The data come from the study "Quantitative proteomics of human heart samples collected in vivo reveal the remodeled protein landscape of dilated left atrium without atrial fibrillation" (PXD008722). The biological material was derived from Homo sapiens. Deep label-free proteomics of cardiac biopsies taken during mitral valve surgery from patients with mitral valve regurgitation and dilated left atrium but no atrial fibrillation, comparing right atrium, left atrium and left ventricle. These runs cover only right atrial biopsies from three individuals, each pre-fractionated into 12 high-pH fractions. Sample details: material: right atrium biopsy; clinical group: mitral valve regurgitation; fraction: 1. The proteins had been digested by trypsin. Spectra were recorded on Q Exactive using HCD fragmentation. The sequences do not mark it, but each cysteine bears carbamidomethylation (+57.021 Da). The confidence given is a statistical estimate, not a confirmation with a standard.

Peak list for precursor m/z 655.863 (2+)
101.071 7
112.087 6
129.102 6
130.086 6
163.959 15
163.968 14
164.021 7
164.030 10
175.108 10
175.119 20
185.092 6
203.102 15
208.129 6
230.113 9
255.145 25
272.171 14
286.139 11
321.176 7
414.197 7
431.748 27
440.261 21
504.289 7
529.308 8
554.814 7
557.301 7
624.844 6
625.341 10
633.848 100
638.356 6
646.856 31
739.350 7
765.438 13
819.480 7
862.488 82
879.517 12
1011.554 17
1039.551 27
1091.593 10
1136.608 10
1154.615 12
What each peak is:
- y1 +R, 175.119
- y2 +P, 272.171
- y5 +GSI, 529.308
- y8 +PPR, 879.517
- y8^2, 440.261
- y9^2 +Q, 504.289
- y10^2 +T, 554.814
- b2 +TT, 203.102
- b10, 1039.551
- b11 +P, 1136.608
- y2-NH3, 255.145
- y7-NH3, 765.438
- y8-NH3, 862.488
- y8-NH3^2, 431.748
- y10-NH3, 1091.593
- b2-H2O, 185.092
- b3-H2O, 286.139
- b4-H2O, 414.197
- a2, 175.108
- a10, 1011.554
- p-H2O^2, 646.856
- internal TQ, 230.113
- imm. Q, 101.071
- imm. R-NH3, 112.087
Interpretation: TTTQPPRGSIPR (confident)
Formula: C55H95N19O18
Explained intensity: 64%
Bonds covered: 6 of 11
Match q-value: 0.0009
Order taken from the database: P5-R7, G8-I10